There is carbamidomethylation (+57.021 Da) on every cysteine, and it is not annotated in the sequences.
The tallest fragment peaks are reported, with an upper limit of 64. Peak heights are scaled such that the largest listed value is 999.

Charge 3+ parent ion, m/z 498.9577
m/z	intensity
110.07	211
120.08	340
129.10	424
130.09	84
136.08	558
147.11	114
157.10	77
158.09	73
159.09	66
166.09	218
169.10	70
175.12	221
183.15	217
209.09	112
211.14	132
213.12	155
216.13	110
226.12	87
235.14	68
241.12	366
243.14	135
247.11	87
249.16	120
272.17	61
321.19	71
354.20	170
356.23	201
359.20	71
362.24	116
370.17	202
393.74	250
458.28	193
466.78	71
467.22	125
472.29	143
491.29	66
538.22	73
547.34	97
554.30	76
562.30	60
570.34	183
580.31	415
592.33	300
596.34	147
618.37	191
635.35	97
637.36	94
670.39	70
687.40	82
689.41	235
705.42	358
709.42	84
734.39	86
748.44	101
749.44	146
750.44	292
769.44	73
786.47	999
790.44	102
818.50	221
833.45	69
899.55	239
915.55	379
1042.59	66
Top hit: SPNAPLPLLTESKK (high)
Modified residues: none
Explained intensity: 30%
Cleavages seen: 9 of 13
Source protein: 3'-5' exonuclease domain-containing protein (TGME49_246970, S8ENK1)
Protein positions: 153-166
Taxon: Toxoplasma gondii
Order not shown by the fragments: S1-A4, S12-K13
Annotated peaks:
- 129.10: y1-H2O+
- 130.09: y1-NH3+
- 147.11: y1+
- 157.10: a2+
- 362.24: y3+
- 370.17: b4+
- 458.28: y8++
- 467.22: b5+
- 491.29: y4+
- 562.30: b6-H2O+
- 580.31: b6+
- 592.33: y5+
- 687.40: y6-H2O+
- 705.42: y6+
- 790.44: b8+
- 818.50: y7+
- 915.55: y8+

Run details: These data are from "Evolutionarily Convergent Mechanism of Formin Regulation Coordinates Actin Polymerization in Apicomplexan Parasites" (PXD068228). organism=Toxoplasma gondii ME49. Conditions of this sample: strain: ME49; extract: in-gel tryptic digest. The enzyme used for digestion was trypsin. The instrument in this experiment was Orbitrap Eclipse.